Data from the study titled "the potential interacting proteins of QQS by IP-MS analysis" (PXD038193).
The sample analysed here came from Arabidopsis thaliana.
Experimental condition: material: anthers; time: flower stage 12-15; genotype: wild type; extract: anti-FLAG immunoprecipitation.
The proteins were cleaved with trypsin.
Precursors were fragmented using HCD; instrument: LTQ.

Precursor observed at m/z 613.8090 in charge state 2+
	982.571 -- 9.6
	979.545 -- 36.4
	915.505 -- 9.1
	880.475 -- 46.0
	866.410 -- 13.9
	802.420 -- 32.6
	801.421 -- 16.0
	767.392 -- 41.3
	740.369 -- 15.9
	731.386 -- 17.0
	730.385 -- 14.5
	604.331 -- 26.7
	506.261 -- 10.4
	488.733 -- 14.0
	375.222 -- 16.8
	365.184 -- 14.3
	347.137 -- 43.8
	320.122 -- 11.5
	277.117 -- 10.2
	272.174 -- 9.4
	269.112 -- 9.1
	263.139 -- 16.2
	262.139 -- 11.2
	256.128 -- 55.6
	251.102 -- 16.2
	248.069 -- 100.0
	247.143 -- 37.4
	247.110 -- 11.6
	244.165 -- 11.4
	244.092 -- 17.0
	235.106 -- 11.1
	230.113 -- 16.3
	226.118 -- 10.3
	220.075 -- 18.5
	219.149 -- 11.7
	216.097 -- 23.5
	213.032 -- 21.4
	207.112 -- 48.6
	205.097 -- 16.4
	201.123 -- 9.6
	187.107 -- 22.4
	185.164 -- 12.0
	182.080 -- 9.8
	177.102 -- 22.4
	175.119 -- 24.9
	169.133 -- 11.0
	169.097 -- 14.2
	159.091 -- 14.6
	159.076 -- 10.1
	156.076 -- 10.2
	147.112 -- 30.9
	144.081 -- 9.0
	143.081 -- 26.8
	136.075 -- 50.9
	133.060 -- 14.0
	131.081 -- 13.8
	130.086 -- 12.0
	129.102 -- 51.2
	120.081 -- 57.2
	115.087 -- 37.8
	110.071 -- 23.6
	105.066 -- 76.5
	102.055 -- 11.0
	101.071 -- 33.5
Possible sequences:
#1 SC[+57.0215]VLYTQLDK (confidence 99%)
Chemical formula: C53H87N13O18S
Intensity explained: 36%
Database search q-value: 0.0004
Observed mass: 1225.603 Da
Peak labels:
101.071 Imm-Q
129.102 y1-H2O
130.086 y1-NH3
136.075 Imm-Y
147.112 y1
220.075 a2
248.069 b2
262.139 y2
347.137 b3
375.222 y3
506.261 LYTQ internal
604.331 y5
767.392 y6
880.475 y7
979.545 y8